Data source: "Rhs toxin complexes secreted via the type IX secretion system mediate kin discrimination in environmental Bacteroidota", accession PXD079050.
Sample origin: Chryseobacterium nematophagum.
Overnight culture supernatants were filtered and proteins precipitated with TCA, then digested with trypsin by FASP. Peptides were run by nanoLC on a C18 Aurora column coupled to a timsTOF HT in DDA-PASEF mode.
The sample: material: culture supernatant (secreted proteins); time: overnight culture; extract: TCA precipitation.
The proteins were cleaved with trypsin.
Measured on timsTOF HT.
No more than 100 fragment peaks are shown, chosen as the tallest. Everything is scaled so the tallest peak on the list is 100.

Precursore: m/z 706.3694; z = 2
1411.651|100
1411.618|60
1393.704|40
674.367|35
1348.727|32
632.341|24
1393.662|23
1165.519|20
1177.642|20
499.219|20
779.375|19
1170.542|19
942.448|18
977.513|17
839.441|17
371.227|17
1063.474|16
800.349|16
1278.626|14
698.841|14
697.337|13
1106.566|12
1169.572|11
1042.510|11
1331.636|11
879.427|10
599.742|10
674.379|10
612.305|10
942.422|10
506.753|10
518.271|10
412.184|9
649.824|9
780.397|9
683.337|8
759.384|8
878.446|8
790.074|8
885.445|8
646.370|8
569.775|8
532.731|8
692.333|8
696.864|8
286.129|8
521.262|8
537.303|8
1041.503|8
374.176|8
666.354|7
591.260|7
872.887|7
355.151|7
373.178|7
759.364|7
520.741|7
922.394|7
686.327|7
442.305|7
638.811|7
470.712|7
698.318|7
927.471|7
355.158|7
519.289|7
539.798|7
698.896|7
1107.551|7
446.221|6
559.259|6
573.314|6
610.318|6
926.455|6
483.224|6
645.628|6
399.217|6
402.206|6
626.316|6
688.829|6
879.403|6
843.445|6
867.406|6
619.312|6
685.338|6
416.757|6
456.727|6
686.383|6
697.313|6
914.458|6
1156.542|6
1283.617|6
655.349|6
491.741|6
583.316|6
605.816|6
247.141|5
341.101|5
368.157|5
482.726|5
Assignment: KLEVYM(+15.99)GTLEGR
Reliability: 0.90
Modified residues: oxidation on M6
Molecular formula: C61H102N16O20S
Matched intensity: 14%
Protein: DUF3575 domain-containing protein (D1632_06655, A0A3M7LAU5)
Species: Chryseobacterium nematophagum
Observed mass: 1410.724 Da
Stretches of unproven order: G7-G11
Peaks accounted for: y6+ at 632.34, y7+ at 779.38, y8+ at 942.42, y9+ at 1041.50, y9++ at 521.26, y10+ at 1170.54, y11+ at 1283.62, b3+ at 371.23, b6+ at 780.40, b11++ at 619.31, precursor-CH4SO++ at 674.37